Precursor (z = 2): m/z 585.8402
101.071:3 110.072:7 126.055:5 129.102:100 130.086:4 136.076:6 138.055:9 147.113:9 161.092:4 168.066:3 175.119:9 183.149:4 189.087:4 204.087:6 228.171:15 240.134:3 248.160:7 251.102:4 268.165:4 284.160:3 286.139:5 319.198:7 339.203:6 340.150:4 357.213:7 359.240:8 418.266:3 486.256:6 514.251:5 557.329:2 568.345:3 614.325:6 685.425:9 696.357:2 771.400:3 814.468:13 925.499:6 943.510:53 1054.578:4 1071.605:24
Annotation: 129.102 (y1-H2O); 943.510 (y9); 1071.605 (y10); 228.171 (b2); 814.468 (y8); 685.425 (y7); 147.113 (y1); 357.213 (b3); 319.198 (y3); 248.160 (y2); 925.499 (y9-H2O); 339.203 (b3-H2O); 486.256 (b4); 268.165 (int VPA); 130.086 (y1-NH3); 1054.578 (y10-NH3); 284.160 (b5-H2O 2+); 418.266 (y4); 568.345 (y6-H2O)
First choice: VKEEVPAVATK (confidence 0.99)
Formula: C52H91N13O17
Theoretical neutral mass: 1169.6656 Da
Intensity explained: 73%
Cleavages seen: 8 of 10

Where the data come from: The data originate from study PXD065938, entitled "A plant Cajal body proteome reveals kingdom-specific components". Taxonomy: Nicotiana benthamiana. Experimental condition: material: leaf; extract: streptavidin-enriched biotinylated proteins; treatment: biotin labelling; method: Q Exactive HF, top7; pooled peak list. The protein sample was treated with trypsin for digestion. Note that fragments of known charge are reported as if singly charged.